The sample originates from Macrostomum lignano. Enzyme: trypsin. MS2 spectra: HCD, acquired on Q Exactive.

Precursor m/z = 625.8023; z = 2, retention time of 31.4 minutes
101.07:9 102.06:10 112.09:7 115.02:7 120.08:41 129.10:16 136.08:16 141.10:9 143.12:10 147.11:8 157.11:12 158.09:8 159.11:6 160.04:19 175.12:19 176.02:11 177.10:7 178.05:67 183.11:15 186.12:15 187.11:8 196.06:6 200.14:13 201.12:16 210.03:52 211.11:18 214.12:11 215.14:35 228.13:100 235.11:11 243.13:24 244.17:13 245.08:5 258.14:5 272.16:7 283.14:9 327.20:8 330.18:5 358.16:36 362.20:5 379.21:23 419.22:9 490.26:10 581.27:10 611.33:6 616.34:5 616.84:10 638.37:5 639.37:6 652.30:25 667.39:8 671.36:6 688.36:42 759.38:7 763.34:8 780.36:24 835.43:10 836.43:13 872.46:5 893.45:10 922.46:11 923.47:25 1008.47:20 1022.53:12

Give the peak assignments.
imm Q (101.07); imm E (102.06); imm R-NH3 (112.09); imm F (120.08); y1-H2O (157.11); y1-NH3 (158.09); y1 (175.12); a2 (215.14); b2 (243.13); b3 (358.16); y3 (379.21); y5 (581.27); y6 (652.30); y7-NH3 (763.34); y7 (780.36); y8 (893.45); y9 (1008.47)

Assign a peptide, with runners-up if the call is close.
1. LEDIQASDFGR - 0.99

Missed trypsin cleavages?
No missed cleavages.

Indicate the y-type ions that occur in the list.
y1, y3, y5, y6, y7, y8 and y9.

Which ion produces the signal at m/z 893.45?
The annotation at m/z 893.45 is y8, which stands for the last 8 residues (IQASDFGR), charge 1+.